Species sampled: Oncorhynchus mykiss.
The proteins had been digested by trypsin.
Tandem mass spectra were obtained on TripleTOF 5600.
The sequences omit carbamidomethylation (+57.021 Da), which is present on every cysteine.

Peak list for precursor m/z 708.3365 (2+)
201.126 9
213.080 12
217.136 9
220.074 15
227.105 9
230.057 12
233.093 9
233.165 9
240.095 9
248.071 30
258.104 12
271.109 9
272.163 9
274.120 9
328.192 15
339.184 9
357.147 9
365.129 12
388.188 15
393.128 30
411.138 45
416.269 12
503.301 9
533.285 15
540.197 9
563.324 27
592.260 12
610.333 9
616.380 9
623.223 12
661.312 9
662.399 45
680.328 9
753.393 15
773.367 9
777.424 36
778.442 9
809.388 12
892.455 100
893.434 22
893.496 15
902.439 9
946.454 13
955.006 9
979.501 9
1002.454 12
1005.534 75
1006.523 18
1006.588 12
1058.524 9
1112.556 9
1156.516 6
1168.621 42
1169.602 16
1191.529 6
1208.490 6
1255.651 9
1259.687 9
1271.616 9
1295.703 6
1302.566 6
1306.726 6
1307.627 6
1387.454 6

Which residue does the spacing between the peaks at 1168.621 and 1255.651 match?
Gap: 87.030 | Match: serine (S) | Residue mass: 87.032

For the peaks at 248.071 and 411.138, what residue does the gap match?
The gap equals 163.067 and corresponds to tyrosine (Y), which has a residue mass of 163.063.

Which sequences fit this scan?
{"CSYIDDVFALGR": "99%"}

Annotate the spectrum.
416.269 (y4) | 563.324 (y5 +F) | 662.399 (y6 +V) | 777.424 (y7 +D) | 892.455 (y8 +D) | 1005.534 (y9 +I) | 1168.621 (y10 +Y) | 1255.651 (y11 +S) | 248.071 (b2 +CS) | 411.138 (b3 +Y) | 328.192 (y3-NH3) | 230.057 (b2-H2O) | 393.128 (b3-H2O) | 220.074 (a2)

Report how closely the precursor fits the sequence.
Calculation gives m/z 708.3348, hence an error of +2.4 ppm.

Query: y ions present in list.
y4, y5, y6, y7, y8, y9, y10 and y11.

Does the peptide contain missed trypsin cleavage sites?
No missed sites.